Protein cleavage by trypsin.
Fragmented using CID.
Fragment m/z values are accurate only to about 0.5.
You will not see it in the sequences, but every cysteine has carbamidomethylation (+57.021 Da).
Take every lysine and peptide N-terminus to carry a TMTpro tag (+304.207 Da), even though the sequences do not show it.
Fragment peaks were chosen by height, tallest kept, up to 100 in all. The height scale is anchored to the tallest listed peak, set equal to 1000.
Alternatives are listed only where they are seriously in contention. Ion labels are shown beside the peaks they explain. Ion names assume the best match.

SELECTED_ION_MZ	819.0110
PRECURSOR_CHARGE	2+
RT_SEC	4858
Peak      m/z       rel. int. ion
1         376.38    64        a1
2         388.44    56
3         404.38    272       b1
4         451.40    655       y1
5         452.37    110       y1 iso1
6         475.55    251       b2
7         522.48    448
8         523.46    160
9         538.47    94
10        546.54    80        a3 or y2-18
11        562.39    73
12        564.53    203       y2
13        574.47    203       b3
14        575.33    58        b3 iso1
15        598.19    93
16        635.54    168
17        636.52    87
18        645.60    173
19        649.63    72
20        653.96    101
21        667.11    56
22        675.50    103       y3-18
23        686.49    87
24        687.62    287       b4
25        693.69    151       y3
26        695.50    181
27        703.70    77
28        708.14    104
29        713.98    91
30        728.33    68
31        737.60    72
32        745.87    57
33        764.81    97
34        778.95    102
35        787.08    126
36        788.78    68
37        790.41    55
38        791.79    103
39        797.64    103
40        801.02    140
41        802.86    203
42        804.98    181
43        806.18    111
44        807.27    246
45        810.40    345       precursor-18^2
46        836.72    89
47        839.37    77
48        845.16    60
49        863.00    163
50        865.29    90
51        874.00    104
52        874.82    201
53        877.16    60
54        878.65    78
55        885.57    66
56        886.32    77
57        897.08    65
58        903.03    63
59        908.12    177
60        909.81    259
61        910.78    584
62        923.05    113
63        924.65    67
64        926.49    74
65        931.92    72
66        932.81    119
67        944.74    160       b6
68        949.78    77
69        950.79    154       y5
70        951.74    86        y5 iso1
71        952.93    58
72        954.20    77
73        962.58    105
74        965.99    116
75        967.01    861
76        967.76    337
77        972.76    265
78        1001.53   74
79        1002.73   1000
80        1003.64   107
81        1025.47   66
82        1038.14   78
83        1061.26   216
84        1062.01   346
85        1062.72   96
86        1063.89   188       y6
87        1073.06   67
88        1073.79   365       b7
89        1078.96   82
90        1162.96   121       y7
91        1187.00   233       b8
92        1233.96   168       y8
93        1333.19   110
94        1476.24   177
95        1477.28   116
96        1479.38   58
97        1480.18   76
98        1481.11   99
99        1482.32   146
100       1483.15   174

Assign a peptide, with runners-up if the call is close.
VAVLEQEIK (prob. 98%)

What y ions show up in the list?
y1, y2, y3, y5, y6, y7 and y8.

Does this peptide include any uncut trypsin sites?
Zero.

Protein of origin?
Spindle assembly abnormal protein 6 homolog (SASS6, Q6UVJ0), residues 324 to 332.